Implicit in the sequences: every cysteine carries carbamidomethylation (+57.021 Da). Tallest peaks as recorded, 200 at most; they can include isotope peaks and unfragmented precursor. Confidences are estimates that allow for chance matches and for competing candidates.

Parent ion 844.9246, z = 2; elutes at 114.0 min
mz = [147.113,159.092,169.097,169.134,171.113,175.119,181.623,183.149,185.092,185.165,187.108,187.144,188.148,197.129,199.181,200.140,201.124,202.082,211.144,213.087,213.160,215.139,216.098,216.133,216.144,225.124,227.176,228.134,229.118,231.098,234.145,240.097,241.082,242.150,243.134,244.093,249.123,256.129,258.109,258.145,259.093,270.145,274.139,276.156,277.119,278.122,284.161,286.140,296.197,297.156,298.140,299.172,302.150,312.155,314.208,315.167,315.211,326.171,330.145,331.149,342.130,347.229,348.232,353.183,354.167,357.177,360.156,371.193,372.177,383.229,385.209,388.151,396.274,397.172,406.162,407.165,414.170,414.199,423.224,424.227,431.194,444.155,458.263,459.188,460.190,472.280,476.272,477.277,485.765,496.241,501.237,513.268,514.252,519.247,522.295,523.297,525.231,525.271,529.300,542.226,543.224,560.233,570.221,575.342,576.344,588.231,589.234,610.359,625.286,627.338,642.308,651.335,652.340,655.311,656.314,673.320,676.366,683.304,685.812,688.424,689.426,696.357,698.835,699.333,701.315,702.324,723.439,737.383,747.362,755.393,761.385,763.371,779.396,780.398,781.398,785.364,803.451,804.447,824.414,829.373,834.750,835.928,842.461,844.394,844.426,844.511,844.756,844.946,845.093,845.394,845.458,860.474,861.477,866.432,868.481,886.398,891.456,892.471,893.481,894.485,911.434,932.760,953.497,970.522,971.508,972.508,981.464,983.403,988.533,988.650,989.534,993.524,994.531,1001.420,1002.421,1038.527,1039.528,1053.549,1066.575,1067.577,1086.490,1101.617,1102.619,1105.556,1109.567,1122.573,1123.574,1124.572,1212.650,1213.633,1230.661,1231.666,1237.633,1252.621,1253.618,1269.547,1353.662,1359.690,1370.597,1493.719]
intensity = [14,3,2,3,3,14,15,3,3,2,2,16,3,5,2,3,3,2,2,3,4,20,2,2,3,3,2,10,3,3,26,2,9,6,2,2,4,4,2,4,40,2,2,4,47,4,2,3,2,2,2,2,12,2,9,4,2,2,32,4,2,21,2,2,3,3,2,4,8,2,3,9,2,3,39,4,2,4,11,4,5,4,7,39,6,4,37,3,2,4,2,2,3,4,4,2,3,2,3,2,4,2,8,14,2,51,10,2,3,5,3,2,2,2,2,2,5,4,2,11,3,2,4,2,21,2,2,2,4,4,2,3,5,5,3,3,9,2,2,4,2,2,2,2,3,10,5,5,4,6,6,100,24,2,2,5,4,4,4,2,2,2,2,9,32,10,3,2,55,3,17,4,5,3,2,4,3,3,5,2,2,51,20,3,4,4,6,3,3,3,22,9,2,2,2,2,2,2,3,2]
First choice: [Gln->pyro-Glu]-QAFEELQGDLVELSK (prob. 0.99)
Elemental formula: C75H117N17O27
Calculated monoisotopic mass: 1687.8305 Da
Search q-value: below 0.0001
Residues the ladder does not order: Q1-F3
Fragment annotation: y(1) = 147.113, y(2) = 234.145, y(3) = 347.229, y(4) = 476.272, y(5) = 575.342, y(6) = 688.424, y(7) = 803.451, y(8) = 860.474, y(9) = 988.533, y(10) = 1101.617, y(11) = 1230.661, y(12) = 1359.690, b(3) = 330.145, b(4) = 459.188, b(5) = 588.231, b(6) = 701.315, b(7) = 829.373, b(8) = 886.398, b(9) = 1001.420, y(2)-H2O = 216.133, y(4)-H2O = 458.263, y(8)-H2O = 842.461, y(9)-H2O = 970.522, y(9)-NH3 = 971.508, y(9)-H2O++ = 485.765, y(11)-H2O = 1212.650, y(11)-NH3 = 1213.633, b(5)-H2O = 570.221, b(6)-H2O = 683.304, a(3) = 302.150, a(4) = 431.194, a(5) = 560.233, a(6) = 673.320, internal LV-CO = 185.165, internal LS = 201.124, internal LV = 213.160, internal EL-CO = 215.139, internal EL-H2O = 225.124, internal DL = 229.118, internal EE-CO = 231.098, internal EE-H2O = 241.082, internal LQ = 242.150, internal EL = 243.134, internal FE-CO = 249.123, internal EE = 259.093, internal FE = 277.119, internal GDL = 286.140, internal LQG = 299.172, internal ELQ-H2O = 353.183, internal EEL-H2O = 354.167, internal ELQ = 371.193, internal EEL = 372.177, internal GDLV = 385.209, internal FEE-H2O = 388.151, internal FEE = 406.162, internal LQGD = 414.199, internal FEEL = 519.247, internal EL-CO isotope = 216.144, internal FE isotope = 278.122, b(3) isotope = 331.149, y(3) isotope = 348.232, internal FEE isotope = 407.165, b(4) isotope = 460.190, y(4) isotope = 477.277, y(5) isotope = 576.344, b(5) isotope = 589.234, y(6) isotope = 689.426, b(6) isotope = 702.324, y(8) isotope = 861.477, y(9)-NH3 isotope = 972.508, y(9) isotope = 989.534, b(9) isotope = 1002.421, y(10) isotope = 1102.619, y(11) isotope = 1231.666
Probably co-isolated: NLSPVVSNELLEQAFSQFGPVEK (3+, m/z 844.77): b(2) = 228.134, y(2) = 276.156, b(3) = 315.167, y(4) = 472.280, y(5) = 529.300, b(6) = 610.359, y(6) = 676.366, y(8) = 891.456, y(9) = 1038.527, y(10) = 1109.567

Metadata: Source organism: Cricetulus griseus. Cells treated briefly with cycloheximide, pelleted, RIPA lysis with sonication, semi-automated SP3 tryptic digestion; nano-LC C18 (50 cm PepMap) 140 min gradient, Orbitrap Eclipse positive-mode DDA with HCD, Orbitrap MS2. Conditions of this sample: strain: CHO-K1GS (non-antibody producing); material: cell pellet; medium: CD FortiCHO with 4 mM L-glutamine; treatment: cycloheximide before harvest; dose: 100 µg/ml for 5 min; time: 96 h (exponential phase). Proteins were proteolysed with trypsin. Precursors were fragmented using HCD; instrument: Orbitrap Eclipse.